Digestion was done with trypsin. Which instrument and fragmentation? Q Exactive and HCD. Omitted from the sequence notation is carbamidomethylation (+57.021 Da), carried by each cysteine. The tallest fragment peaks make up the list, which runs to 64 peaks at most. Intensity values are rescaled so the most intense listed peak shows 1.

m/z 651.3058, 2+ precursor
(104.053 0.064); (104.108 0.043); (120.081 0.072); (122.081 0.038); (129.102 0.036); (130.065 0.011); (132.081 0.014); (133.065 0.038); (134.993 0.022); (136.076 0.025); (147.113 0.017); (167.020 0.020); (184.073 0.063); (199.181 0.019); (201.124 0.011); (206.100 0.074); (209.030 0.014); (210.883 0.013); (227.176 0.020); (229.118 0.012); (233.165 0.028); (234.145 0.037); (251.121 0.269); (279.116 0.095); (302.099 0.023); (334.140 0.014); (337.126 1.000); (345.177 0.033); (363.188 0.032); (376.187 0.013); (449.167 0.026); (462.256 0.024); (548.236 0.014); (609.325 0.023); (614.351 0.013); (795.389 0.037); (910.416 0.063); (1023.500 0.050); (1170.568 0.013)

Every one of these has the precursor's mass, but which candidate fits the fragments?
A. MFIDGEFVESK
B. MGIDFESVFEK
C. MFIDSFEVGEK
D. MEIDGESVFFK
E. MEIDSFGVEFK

Answer: A

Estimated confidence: 99%
Interpreted peaks: 147.113: y1, 234.145: y2, 363.188: y3, 462.256: y4, 609.325: y5, 795.389: y7, 910.416: y8, 1023.500: y9, 1170.568: y10, 279.116: b2, 129.102: y1-H2O, 345.177: y3-H2O, 251.121: a2, 302.099: DGE internal, 334.140: GEF internal, 376.187: FID internal, 449.167: DGEF internal, 104.053: imm. M, 120.081: imm. F